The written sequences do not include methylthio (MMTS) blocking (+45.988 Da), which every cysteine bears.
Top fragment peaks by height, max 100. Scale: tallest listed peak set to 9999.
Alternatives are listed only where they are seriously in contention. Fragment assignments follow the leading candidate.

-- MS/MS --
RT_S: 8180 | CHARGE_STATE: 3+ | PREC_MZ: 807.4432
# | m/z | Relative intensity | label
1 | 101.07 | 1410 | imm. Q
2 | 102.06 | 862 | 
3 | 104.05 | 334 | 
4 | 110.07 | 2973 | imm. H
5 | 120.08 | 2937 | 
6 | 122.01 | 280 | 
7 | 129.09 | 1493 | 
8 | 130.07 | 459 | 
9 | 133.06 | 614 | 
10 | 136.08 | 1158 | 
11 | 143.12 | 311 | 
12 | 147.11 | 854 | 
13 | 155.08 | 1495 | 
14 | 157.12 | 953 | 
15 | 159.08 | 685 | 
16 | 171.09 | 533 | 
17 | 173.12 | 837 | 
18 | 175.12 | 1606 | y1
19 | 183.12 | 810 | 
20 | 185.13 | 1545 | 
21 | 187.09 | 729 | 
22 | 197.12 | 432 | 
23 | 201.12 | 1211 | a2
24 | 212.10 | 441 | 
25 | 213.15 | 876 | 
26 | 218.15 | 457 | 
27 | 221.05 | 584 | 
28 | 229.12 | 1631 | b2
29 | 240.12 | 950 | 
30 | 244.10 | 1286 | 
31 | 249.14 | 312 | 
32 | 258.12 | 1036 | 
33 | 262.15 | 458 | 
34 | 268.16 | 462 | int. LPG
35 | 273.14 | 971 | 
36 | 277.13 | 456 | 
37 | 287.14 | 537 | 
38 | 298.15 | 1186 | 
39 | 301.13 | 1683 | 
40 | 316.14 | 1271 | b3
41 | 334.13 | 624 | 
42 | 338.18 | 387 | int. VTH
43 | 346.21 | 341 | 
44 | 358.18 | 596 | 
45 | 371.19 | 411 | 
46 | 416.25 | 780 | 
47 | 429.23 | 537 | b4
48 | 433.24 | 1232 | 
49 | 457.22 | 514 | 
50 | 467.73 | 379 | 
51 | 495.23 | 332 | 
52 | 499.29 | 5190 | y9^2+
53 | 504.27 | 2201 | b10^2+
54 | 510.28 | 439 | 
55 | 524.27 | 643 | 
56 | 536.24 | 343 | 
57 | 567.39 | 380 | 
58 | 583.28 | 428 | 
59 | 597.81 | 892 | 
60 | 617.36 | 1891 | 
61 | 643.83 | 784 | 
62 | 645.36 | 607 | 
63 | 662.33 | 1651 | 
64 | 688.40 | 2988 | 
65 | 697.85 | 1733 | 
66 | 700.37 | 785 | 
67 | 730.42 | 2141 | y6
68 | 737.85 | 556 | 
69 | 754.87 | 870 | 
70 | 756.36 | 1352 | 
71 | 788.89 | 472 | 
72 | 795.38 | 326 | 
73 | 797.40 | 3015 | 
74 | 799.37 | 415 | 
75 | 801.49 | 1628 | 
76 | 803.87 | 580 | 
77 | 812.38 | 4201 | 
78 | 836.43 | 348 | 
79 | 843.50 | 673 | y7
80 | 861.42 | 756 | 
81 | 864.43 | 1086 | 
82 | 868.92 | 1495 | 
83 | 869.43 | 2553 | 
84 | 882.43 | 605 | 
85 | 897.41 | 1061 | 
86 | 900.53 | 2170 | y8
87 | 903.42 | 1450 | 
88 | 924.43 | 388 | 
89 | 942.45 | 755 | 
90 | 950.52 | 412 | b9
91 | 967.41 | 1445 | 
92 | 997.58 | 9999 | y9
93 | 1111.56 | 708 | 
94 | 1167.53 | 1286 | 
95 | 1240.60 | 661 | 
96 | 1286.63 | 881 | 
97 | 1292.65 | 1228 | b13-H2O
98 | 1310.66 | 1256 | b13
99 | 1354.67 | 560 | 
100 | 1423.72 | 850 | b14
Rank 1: IDSILVTHAGTDSLPGINSLLQR
Assignment confidence: firm
Modifications: none; Share of listed intensity explained: 33%; Bond coverage: 11 of 22; Stretches of unproven order: I1-D2, L5-A9, T11-S13, N18-Q22

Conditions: The analysed material came from Gallus gallus. Proteins were cut into peptides with trypsin. The peptides were measured on Q Exactive.